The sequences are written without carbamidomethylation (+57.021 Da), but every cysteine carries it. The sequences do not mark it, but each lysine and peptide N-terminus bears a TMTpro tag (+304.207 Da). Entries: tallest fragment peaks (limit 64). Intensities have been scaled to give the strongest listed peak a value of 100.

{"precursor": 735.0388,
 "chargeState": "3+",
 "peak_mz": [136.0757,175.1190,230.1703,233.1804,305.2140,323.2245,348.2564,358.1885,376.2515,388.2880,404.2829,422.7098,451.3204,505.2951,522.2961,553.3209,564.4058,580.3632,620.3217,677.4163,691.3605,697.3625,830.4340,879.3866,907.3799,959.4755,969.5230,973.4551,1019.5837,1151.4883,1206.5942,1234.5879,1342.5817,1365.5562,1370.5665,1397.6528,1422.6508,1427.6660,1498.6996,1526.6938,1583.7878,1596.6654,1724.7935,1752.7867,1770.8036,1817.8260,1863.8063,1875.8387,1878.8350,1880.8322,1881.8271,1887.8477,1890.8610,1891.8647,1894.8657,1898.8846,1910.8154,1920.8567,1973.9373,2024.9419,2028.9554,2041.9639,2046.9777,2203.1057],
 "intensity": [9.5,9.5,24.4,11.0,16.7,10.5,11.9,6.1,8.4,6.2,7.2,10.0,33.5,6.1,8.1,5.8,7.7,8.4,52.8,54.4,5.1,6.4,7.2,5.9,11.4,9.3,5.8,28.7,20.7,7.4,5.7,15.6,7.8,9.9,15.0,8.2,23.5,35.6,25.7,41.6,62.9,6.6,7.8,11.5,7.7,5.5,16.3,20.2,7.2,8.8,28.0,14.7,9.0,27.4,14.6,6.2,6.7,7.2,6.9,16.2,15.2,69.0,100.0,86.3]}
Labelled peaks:
  451.3204 y1
  580.3632 y2
  677.4163 y3
  969.5230 y5
  1583.7878 y10
  376.2515 b1
  505.2951 b2
  620.3217 b3
  691.3605 b4
  1234.5879 b8
  1397.6528 b9
  1526.6938 b10
  1752.7867 b12
  830.4340 b5-NH3
  959.4755 b6-NH3
  348.2564 a1
  1206.5942 a8
  1498.6996 a10
  1724.7935 a12
  2203.1057 parent
  136.0757 imm Y
  305.2140 whole tag
Top hit: AEDAREEEYEPEK
Match probability: 0.99
Also possible: none
PTMs: only the fixed ones
Chemical formula: C82[13C]14H149N19[15N]4O35
Theoretical neutral mass: 2202.0938 Da
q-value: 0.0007
Protein match: Microtubule-associated protein 1B (MAP1B, P46821)
Position in protein: 1026-1038
Organism: Homo sapiens

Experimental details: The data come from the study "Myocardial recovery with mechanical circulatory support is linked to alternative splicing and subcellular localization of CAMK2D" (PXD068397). Sample species: Homo sapiens. Digestion: trypsin. Analysis was carried out on Q Exactive HF-X. Charge deconvolution was applied to those fragments whose charge was readable.